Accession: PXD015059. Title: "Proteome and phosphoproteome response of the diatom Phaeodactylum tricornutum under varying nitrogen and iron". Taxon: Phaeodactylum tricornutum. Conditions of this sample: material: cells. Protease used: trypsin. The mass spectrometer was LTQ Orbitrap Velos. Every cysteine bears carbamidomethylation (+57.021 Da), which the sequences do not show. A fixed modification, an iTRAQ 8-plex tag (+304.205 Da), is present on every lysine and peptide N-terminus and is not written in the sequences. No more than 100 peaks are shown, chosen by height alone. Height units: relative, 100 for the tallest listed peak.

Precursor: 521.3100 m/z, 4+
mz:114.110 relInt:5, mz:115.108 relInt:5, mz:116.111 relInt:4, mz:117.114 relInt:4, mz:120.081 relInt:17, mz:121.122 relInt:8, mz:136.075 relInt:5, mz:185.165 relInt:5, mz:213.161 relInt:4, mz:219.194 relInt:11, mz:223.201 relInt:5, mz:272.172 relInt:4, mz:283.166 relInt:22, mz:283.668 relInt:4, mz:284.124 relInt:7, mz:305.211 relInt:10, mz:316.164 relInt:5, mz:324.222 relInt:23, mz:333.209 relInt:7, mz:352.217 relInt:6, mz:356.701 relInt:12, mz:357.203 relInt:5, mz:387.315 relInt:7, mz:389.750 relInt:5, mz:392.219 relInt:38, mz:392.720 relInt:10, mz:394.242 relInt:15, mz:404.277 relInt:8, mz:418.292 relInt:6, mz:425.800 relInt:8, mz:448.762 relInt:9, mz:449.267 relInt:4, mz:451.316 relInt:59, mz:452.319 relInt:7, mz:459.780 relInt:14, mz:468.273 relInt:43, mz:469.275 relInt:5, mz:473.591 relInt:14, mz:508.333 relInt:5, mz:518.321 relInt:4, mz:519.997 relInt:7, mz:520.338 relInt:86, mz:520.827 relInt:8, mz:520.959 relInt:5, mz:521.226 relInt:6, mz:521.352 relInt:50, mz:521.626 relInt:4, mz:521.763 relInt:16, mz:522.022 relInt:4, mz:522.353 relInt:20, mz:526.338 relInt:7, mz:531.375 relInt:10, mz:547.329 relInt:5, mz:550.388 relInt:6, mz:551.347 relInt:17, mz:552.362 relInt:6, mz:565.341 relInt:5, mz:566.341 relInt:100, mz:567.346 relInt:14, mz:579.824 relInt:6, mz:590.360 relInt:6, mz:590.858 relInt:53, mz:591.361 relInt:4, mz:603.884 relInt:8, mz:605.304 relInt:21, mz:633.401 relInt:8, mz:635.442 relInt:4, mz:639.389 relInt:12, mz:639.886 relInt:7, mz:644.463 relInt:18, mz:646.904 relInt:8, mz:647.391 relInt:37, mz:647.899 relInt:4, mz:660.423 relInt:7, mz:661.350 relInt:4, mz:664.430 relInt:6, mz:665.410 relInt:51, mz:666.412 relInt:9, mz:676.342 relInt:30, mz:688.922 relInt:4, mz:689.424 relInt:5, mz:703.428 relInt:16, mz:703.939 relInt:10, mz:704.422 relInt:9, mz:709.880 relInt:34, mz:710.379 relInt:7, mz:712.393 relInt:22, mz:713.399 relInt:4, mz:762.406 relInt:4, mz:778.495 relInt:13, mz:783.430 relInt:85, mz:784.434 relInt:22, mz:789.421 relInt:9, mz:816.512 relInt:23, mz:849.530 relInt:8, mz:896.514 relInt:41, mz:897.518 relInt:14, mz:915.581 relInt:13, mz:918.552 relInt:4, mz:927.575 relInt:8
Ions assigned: 114.110 (reporter), 115.108 (reporter), 116.111 (reporter), 117.114 (reporter), 121.122 (reporter), 272.172 (y(2)+), 305.211 (whole tag), 425.800 (b(2)++), 526.338 (b(4)++), 590.858 (b(5)++), 591.361 (b(5)++ 13C), 605.304 (y(5)+), 647.391 (b(6)++), 676.342 (y(6)+), 703.939 (b(7)++), 789.421 (y(7)+)
Proposed sequence: KLSNELIAGFEPR (prob. 95%)
Molecular formula: C80[13C]14H156N24[15N]2O26
Error: +0.7 ppm
Matched intensity: 15%
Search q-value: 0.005
Protein's organism: Phaeodactylum tricornutum
Observed mass: 2081.211 Da